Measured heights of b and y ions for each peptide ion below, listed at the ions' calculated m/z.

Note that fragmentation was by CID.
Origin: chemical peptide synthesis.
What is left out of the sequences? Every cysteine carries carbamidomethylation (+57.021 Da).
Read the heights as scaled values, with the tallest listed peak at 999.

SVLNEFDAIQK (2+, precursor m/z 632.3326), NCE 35
[187.108, 50] b2
[275.171, 70] y2
[300.192, 100] b3
[388.255, 80] y3
[414.235, 50] b4
[459.293, 130] y4
[482.740, 20] y8(2+)
[539.282, 999] y9(2+)
[543.277, 180] b5
[574.320, 200] y5
[588.817, 20] y10(2+)
[690.346, 40] b6
[721.388, 490] y6
[805.373, 60] b7
[850.430, 210] y7
[876.410, 40] b8
[964.473, 390] y8
[989.494, 80] b9
[1077.557, 290] y9
[1117.552, 80] b10

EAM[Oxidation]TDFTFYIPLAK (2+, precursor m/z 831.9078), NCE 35
[331.234, 30] y3
[348.122, 20] b3
[426.255, 20] y7(2+)
[428.287, 999] y4
[449.170, 20] b4
[541.371, 260] y5
[564.197, 40] b5
[607.826, 10] y10(2+)
[658.350, 10] y11(2+)
[704.434, 390] y6
[711.265, 90] b6
[731.868, 200] y12(2+)
[767.387, 90] y13(2+)
[812.313, 150] b7
[851.503, 340] y7
[952.550, 390] y8
[959.382, 100] b8
[1099.619, 330] y9
[1122.445, 130] b9
[1214.646, 100] y10
[1235.529, 420] b10
[1315.693, 110] y11
[1332.582, 10] b11
[1445.666, 20] b12
[1516.703, 30] b13

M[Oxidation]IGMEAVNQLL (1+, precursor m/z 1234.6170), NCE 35
[487.287, 10] y4
[578.231, 30] b5
[586.356, 20] y5
[649.268, 60] b6
[657.393, 30] y6
[748.337, 280] b7
[786.436, 50] y7
[862.380, 110] b8
[974.498, 50] y9
[990.438, 579] b9
[1087.582, 80] y10
[1103.522, 999] b10

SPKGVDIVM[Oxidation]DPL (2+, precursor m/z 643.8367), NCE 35
[185.092, 10] b2
[229.155, 529] y2
[313.187, 40] b3
[344.182, 300] y3
[370.208, 10] b4
[398.732, 30] b8(2+)
[469.277, 210] b5
[472.250, 30] b9(2+)
[491.217, 290] y4
[529.763, 220] b10(2+)
[551.794, 20] y10(2+)
[578.289, 210] b11(2+)
[584.304, 140] b6
[590.285, 470] y5
[600.321, 80] y11(2+)
[697.388, 509] b7
[703.370, 90] y6
[796.456, 490] b8
[818.396, 100] y7
[943.492, 450] b9
[974.486, 60] y9
[1058.519, 999] b10
[1102.581, 10] y10

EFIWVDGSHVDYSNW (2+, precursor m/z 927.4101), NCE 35
[277.118, 97] b2
[319.140, 129] y2
[390.202, 64] b3
[406.172, 435] y3
[532.725, 32] y9(2+)
[569.235, 274] y4
[576.282, 306] b4
[639.773, 32] y11(2+)
[675.350, 210] b5
[684.262, 97] y5
[724.828, 210] b12(2+)
[732.813, 419] y12(2+)
[783.331, 48] y6
[789.355, 306] y13(2+)
[790.377, 290] b6
[825.365, 693] b14(2+)
[847.398, 210] b7
[1007.422, 16] y8
[1064.443, 242] y9
[1071.489, 64] b9
[1170.558, 210] b10
[1179.470, 854] y10
[1278.539, 709] y11
[1285.585, 467] b11
[1448.648, 999] b12
[1464.618, 516] y12
[1535.680, 338] b13

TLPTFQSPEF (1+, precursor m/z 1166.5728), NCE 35
[392.182, 30] y3
[479.214, 30] y4
[560.308, 20] b5
[607.272, 60] y5
[688.366, 70] b6
[754.341, 40] y6
[775.398, 170] b7
[855.388, 40] y7
[872.451, 10] b8
[952.441, 999] y8
[1001.494, 200] b9

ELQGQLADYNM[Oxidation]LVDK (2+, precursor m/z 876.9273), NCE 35
[262.140, 70] y2
[361.208, 80] y3
[371.193, 30] b3
[428.214, 30] b4
[474.292, 70] y4
[556.273, 60] b5
[621.328, 80] y5
[669.357, 140] b6
[691.835, 40] y12(2+)
[735.371, 270] y6
[740.394, 120] b7
[755.864, 330] y13(2+)
[812.406, 30] y14(2+)
[855.421, 90] b8
[898.434, 270] y7
[1013.461, 749] y8
[1018.484, 90] b9
[1084.498, 999] y9
[1132.527, 30] b10
[1197.582, 549] y10
[1279.562, 40] b11
[1325.641, 60] y11
[1382.662, 260] y12
[1392.646, 50] b12
[1491.715, 170] b13
[1606.742, 30] b14

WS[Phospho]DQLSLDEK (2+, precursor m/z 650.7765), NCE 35
[276.155, 539] y2
[296.153, 40] y5(2+)
[354.085, 90] b2
[391.182, 300] y3
[469.112, 130] b3
[474.238, 140] y8(2+)
[504.266, 490] y4
[557.737, 170] y9(2+)
[591.298, 999] y5
[597.170, 370] b4
[704.383, 310] y6
[710.255, 180] b5
[797.287, 70] b6
[832.441, 180] y7
[910.371, 140] b7
[947.468, 250] y8
[1025.398, 270] b8
[1114.466, 110] y9
[1154.440, 130] b9

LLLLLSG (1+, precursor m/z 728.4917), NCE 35
[227.175, 40] b2
[276.155, 20] y3
[340.259, 160] b3
[389.239, 50] y4
[453.344, 629] b4
[502.324, 100] y5
[566.428, 809] b5
[615.408, 40] y6
[653.460, 999] b6